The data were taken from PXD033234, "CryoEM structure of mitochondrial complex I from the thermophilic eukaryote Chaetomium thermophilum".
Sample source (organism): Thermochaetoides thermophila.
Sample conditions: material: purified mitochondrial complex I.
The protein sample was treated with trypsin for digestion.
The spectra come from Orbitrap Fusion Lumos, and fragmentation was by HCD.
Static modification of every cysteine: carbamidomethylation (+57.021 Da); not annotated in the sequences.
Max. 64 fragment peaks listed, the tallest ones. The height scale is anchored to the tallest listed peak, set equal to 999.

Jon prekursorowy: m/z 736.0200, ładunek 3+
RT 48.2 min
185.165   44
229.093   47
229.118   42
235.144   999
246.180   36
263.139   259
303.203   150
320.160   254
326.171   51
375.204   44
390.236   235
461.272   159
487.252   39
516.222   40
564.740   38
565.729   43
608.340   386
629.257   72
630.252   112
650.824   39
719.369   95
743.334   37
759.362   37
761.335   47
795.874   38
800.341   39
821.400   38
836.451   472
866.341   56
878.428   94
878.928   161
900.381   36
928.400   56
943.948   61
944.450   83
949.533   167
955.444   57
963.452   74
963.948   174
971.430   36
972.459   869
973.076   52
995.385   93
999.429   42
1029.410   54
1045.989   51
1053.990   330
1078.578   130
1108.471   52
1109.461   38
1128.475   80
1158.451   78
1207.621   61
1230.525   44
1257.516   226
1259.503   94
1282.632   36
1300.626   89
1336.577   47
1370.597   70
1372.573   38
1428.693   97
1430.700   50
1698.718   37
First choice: none found